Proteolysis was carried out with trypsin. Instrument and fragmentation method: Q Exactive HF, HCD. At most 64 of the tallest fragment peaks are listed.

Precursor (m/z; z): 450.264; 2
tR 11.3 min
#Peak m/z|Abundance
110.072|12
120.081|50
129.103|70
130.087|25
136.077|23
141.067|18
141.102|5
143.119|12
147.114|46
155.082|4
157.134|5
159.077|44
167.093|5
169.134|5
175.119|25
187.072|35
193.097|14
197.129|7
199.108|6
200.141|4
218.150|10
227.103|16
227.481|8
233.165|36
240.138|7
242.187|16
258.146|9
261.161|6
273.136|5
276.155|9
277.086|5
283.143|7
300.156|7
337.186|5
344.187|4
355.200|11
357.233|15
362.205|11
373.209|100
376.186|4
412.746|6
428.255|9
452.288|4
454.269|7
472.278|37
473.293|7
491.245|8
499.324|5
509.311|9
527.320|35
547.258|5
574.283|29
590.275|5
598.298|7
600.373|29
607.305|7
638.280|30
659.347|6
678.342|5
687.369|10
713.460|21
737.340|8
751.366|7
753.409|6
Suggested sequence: GEIKVPEK (prob. 99%)
Mods: none; Explained intensity: 58%; Bonds covered: 6 of 7; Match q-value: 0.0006; Order taken from the database: G1-E2
Peak labels: 129.103 (y1-H2O), 130.087 (y1-NH3), 147.114 (y1), 159.077 (a2), 169.134 (internal-VP-CO), 187.072 (b2), 197.129 (internal-VP), 199.108 (internal-PE-CO), 227.103 (internal-PE), 242.187 (internal-IK), 258.146 (y2-H2O), 276.155 (y2), 300.156 (b3), 355.200 (y3-H2O), 357.233 (y6^2), 373.209 (y3), 412.746 (y7-H2O^2), 428.255 (b4), 454.269 (y4-H2O), 472.278 (y4), 499.324 (a5), 509.311 (b5-H2O), 527.320 (b5), 600.373 (y5), 713.460 (y6), 753.409 (b7)